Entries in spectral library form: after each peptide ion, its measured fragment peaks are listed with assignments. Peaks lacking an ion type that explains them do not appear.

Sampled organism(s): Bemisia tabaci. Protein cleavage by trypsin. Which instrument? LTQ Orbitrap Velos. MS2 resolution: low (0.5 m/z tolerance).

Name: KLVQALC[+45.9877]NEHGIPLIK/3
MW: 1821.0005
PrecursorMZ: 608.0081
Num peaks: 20
470.46 394 y4
471.41 108 y4+i
511.05 76 y9(2+)
523.40 82 b9(2+) or b5-NH3
566.32 143 y5-NH3
583.38 119 y5
585.42 147 y10(2+)
591.88 347 b10(2+)
620.40 113 b11(2+)
640.41 338 y6
653.44 71 b6
677.12 537 b12(2+)
741.56 260 y13(2+)
777.46 164 y7
778.47 72 y7+i
782.09 497 b14(2+)
791.11 975 y14(2+)
838.63 567 b15(2+)
847.60 999 y15(2+)
1045.33 110 b9
Match confidence: secure

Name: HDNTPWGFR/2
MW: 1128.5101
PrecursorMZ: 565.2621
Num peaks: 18
253.19 242 b2
468.27 96 b4
547.39 209 b5-H2O or y4-H2O
556.50 999 precursor-H2O(2+)
645.34 33 y5-NH3
662.31 505 y5
663.30 169 y5+i
745.35 29 y6-H2O
751.32 34 b6
763.35 176 y6
764.36 62 y6+i
859.35 40 y7-H2O
860.36 51 y7-NH3
877.37 552 y7
878.34 207 y7+i
975.35 34 y8-NH3
992.31 392 y8
993.40 193 y8+i
Match confidence: secure

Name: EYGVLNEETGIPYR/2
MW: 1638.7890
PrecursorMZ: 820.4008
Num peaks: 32
435.36 999 y3
436.35 99 y3+i
449.26 23 b4
544.18 42 b5-H2O
548.27 48 y4
562.24 35 b5
605.29 94 y5
606.33 16 y5+i
659.26 19 b6-NH3
674.40 29 y12(2+)
706.38 117 y6
707.43 14 y6+i
787.31 76 b7-H2O
835.39 105 y7
836.35 25 y7+i
916.26 29 b8-H2O
917.39 31 b8-NH3
934.34 47 b8
964.40 91 y8
965.46 22 y8+i
1017.33 52 b9-H2O
1035.28 25 b9
1074.31 38 b10-H2O
1078.33 287 y9
1079.33 60 y9+i
1092.34 30 b10
1187.40 180 b11-H2O
1191.44 279 y10
1192.45 81 y10+i
1205.36 460 b11
1206.37 217 b11+i
1347.52 32 y12
Match confidence: secure